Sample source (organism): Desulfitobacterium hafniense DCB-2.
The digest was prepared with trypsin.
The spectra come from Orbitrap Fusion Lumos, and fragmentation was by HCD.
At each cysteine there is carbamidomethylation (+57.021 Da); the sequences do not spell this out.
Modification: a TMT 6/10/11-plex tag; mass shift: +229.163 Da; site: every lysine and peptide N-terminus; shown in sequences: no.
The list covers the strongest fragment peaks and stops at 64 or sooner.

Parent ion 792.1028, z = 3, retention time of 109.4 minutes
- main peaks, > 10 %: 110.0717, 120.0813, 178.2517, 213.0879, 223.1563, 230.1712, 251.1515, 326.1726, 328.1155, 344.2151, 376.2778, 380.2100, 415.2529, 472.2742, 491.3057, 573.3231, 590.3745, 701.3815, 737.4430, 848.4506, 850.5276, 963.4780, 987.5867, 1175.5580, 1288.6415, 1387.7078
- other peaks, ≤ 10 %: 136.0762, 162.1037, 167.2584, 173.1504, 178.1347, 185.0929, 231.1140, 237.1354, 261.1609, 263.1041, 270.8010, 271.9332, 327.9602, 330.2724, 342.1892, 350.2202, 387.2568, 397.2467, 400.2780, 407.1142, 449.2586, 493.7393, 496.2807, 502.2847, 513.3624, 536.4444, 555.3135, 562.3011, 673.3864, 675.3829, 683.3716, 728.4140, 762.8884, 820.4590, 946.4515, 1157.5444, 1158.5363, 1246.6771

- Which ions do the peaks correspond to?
  737.44 is y4; 963.48 is b7; 110.07 is H immonium; 1175.56 is b9; 230.17 is cleaved tag; 376.28 is y1; 701.38 is b5; 213.09 is int DP; 850.53 is y5; 223.16 is int HI-CO; 491.31 is y2; 590.37 is y3; 848.45 is b6; 987.59 is y6; 573.32 is b4; 1288.64 is b10; 1387.71 is b11; 120.08 is F immonium; 326.17 is int PDL; 344.22 is b1; 251.15 is int HI; 472.27 is b3; 328.12 is int DPD; 415.25 is b2; 237.14 is int VH; 946.45 is b7-NH3; 350.22 is int LVH; 562.30 is int PDLVH; 387.26 is a2; 263.10 is int FD; 1158.54 is b9-NH3; 762.89 is b12^2+; 673.39 is a5; 820.46 is a6; 261.16 is int IF; 675.38 is int PDLVHI; 185.09 is int DP-CO; 1157.54 is b9-H2O; 683.37 is b5-H2O; 555.31 is b4-H2O

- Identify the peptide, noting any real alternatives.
  NAGTQFDPDLVHIFVDK, probability 0.99

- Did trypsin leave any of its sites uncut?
  No site was missed.